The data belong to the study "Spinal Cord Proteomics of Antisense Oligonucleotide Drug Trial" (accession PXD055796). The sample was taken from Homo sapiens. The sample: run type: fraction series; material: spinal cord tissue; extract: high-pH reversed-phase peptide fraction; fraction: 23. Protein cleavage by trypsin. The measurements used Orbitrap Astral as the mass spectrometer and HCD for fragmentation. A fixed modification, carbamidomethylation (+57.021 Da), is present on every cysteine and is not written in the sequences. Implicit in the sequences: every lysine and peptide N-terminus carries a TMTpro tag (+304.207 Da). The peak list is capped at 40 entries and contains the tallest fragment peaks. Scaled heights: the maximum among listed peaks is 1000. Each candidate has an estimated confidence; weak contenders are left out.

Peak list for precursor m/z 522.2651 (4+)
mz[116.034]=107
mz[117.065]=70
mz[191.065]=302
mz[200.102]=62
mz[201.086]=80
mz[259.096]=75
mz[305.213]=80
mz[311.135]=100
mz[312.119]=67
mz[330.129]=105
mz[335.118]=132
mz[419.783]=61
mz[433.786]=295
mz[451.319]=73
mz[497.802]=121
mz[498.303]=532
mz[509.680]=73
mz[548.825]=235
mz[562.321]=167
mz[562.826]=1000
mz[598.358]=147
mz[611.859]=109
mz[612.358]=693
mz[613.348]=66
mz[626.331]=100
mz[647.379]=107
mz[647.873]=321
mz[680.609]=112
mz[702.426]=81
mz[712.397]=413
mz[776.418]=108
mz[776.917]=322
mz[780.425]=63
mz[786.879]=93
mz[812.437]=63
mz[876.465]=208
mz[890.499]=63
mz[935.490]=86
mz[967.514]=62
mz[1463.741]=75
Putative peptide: EKEEVAEEAQSGGD - 0.98
Modified residues: only the fixed ones; Formula: C74[13C]14H142N18[15N]4O35; Theoretical neutral mass: 2085.0359 Da; Error: -2.2 ppm; Backbone bonds with an ion: 10 of 13; Protein match: Gamma-synuclein (SNCG, O76070); Residues: 114-127; Organism: Homo sapiens; Precursor neutral mass: 2085.031 Da; Order not fixed by the main ion series: E1-K2, S11-G12, G13-D14
Fragment ions: y1-H2O (116.034) | y2 (191.065) | AQ internal (200.102) | AE internal (201.086) | tag ion (305.213) | AEE-H2O internal (312.119) | AEE internal (330.129) | y4 (335.118) | b2++ (433.786) | b3++ (498.303) | b4++ (562.826) | b5++ (612.358) | b6++ (647.873) | b7++ (712.397) | b8++ (776.917) | b9++ (812.437) | b10++ (876.465)